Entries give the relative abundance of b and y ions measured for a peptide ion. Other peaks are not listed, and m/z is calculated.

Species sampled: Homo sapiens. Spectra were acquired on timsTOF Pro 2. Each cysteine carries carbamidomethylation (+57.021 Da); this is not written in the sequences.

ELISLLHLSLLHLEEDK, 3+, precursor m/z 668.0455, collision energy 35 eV
	m_z:391.182; ab:657; ion:y3
	m_z:520.225; ab:480; ion:y4
	m_z:667.359; ab:402; ion:y11(2+)
	m_z:770.368; ab:451; ion:y6
	m_z:823.959; ab:1000; ion:y14(2+)
	m_z:919.561; ab:510; ion:b8
	m_z:928.512; ab:824; ion:b16(2+)
	m_z:996.536; ab:422; ion:y8
	m_z:1196.652; ab:480; ion:y10
	m_z:1333.711; ab:402; ion:y11

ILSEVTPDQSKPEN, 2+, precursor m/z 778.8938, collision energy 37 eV
	m_z:314.207; ab:607; ion:b3
	m_z:359.156; ab:420; ion:y3
	m_z:443.250; ab:804; ion:b4
	m_z:542.318; ab:80; ion:b5
	m_z:574.283; ab:598; ion:y5
	m_z:643.366; ab:196; ion:b6
	m_z:702.342; ab:295; ion:y6
	m_z:817.369; ab:411; ion:y7
	m_z:855.446; ab:438; ion:b8
	m_z:914.421; ab:1000; ion:y8
	m_z:1015.469; ab:723; ion:y9
	m_z:1114.537; ab:438; ion:y10
	m_z:1198.631; ab:80; ion:b11
	m_z:1243.580; ab:411; ion:y11
	m_z:1330.612; ab:794; ion:y12

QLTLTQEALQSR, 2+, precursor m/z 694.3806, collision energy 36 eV
	m_z:242.150; ab:808; ion:b2
	m_z:262.151; ab:111; ion:y2
	m_z:343.198; ab:1000; ion:b3
	m_z:390.210; ab:869; ion:y3
	m_z:456.282; ab:394; ion:b4
	m_z:503.294; ab:596; ion:y4
	m_z:574.331; ab:959; ion:y5
	m_z:685.388; ab:707; ion:b6
	m_z:703.373; ab:475; ion:y6
	m_z:814.430; ab:586; ion:b7
	m_z:831.432; ab:808; ion:y7
	m_z:932.480; ab:657; ion:y8
	m_z:1045.564; ab:283; ion:y9
	m_z:1146.611; ab:535; ion:y10
	m_z:1259.695; ab:222; ion:y11

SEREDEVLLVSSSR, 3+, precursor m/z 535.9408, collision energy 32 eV
	m_z:349.183; ab:754; ion:y3
	m_z:436.215; ab:836; ion:y4
	m_z:535.283; ab:1000; ion:y5
	m_z:617.253; ab:787; ion:b5
	m_z:629.320; ab:328; ion:b11(2+)
	m_z:648.367; ab:729; ion:y6
	m_z:746.295; ab:680; ion:b6
	m_z:761.452; ab:164; ion:y7
	m_z:845.364; ab:541; ion:b7
	m_z:958.448; ab:582; ion:b8
	m_z:1071.532; ab:197; ion:b9

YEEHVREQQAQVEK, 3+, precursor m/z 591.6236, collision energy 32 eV
	m_z:276.155; ab:724; ion:y2
	m_z:293.113; ab:518; ion:b2
	m_z:375.224; ab:277; ion:y3
	m_z:422.156; ab:319; ion:b3
	m_z:472.217; ab:411; ion:b7(2+)
	m_z:503.282; ab:333; ion:y4
	m_z:536.246; ab:553; ion:b8(2+)
	m_z:600.276; ab:646; ion:b9(2+)
	m_z:607.828; ab:575; ion:y10(2+)
	m_z:635.794; ab:1000; ion:b10(2+)
	m_z:658.283; ab:85; ion:b5
	m_z:676.357; ab:447; ion:y11(2+)
	m_z:699.823; ab:503; ion:b11(2+)
	m_z:740.879; ab:468; ion:y12(2+)
	m_z:805.400; ab:64; ion:y13(2+)
	m_z:814.384; ab:163; ion:b6
	m_z:1071.485; ab:461; ion:b8

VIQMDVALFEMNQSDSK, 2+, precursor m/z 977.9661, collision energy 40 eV
	m_z:341.218; ab:500; ion:b3
	m_z:436.204; ab:472; ion:y4
	m_z:472.259; ab:358; ion:b4
	m_z:587.286; ab:613; ion:b5
	m_z:678.305; ab:896; ion:y6
	m_z:686.354; ab:688; ion:b6
	m_z:757.391; ab:519; ion:b7
	m_z:809.346; ab:1000; ion:y7
	m_z:870.475; ab:566; ion:b8
	m_z:938.388; ab:226; ion:y8
	m_z:1017.544; ab:368; ion:b9
	m_z:1085.457; ab:481; ion:y9
	m_z:1146.586; ab:311; ion:b10
	m_z:1198.541; ab:472; ion:y10
	m_z:1269.578; ab:377; ion:y11
	m_z:1368.646; ab:406; ion:y12
	m_z:1391.670; ab:226; ion:b12

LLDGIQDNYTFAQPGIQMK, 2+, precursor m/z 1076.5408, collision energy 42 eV
	m_z:399.224; ab:425; ion:b4
	m_z:512.308; ab:761; ion:b5
	m_z:640.366; ab:708; ion:b6
	m_z:673.370; ab:1000; ion:y6
	m_z:755.393; ab:398; ion:b7
	m_z:801.429; ab:522; ion:y7
	m_z:872.466; ab:469; ion:y8
	m_z:1019.534; ab:354; ion:y9
	m_z:1032.500; ab:487; ion:b9
	m_z:1120.582; ab:442; ion:y10
	m_z:1133.547; ab:416; ion:b10
	m_z:1280.616; ab:442; ion:b11
	m_z:1283.645; ab:469; ion:y11
	m_z:1479.711; ab:89; ion:b13

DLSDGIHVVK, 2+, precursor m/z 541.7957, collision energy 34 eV
	m_z:229.118; ab:345; ion:b2
	m_z:316.150; ab:770; ion:b3
	m_z:345.250; ab:483; ion:y3
	m_z:482.309; ab:586; ion:y4
	m_z:488.199; ab:1000; ion:b5
	m_z:595.393; ab:115; ion:y5
	m_z:652.414; ab:506; ion:y6
	m_z:738.342; ab:506; ion:b7
	m_z:767.441; ab:632; ion:y7
	m_z:837.410; ab:689; ion:b8
	m_z:854.473; ab:724; ion:y8

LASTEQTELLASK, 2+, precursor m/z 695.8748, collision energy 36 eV
	m_z:234.145; ab:919; ion:y2
	m_z:272.160; ab:1000; ion:b3
	m_z:305.182; ab:80; ion:y3
	m_z:418.266; ab:750; ion:y4
	m_z:630.309; ab:241; ion:b6
	m_z:660.393; ab:286; ion:y6
	m_z:761.440; ab:821; ion:y7
	m_z:889.499; ab:875; ion:y8
	m_z:973.484; ab:223; ion:b9
	m_z:1018.542; ab:447; ion:y9
	m_z:1119.589; ab:357; ion:y10
	m_z:1206.621; ab:232; ion:y11
	m_z:1277.658; ab:625; ion:y12